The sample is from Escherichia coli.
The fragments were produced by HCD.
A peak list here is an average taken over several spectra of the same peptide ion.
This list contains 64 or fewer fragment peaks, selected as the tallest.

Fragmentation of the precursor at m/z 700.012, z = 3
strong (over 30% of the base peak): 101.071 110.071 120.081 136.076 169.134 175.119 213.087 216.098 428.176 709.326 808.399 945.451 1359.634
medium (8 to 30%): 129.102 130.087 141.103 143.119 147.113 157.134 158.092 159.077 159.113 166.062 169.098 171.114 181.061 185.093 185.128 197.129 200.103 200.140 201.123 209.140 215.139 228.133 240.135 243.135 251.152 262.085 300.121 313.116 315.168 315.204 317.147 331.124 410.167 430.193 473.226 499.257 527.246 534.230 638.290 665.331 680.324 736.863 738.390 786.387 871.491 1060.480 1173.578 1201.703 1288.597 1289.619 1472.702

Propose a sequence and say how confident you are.
- VPDSQVLADLDHVASWASR[Dioxidation]	99%

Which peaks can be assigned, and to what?
709.326 = y6 | 110.071 = Imm-H | 808.399 = y7 | 945.451 = y8 | 169.134 = a2 | 1359.634 = y12 | 101.071 = Imm-Q | 428.176 = int(PDSQ) | 638.290 = y5 | 527.246 = b5 | 197.129 = b2 | 1060.480 = y9 | 534.230 = y4-NH3 | 736.863 = y13++ | 315.168 = int(SQV) | 1472.702 = y13 | 300.121 = int(PDS) | 473.226 = y8++ | 331.124 = int(DSQ) | 1288.597 = y11 | 430.193 = int(DSQV) | 1173.578 = y10 | 499.257 = a5 | 680.324 = y12++ | 1289.619 = y11 isotope | 786.387 = y14++ | 313.116 = int(DSQ-H2O)

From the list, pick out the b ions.
b2 and b5.

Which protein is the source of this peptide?
Putative carboxymethylenebutenolidase (ysgA, P56262), residues 115 to 133.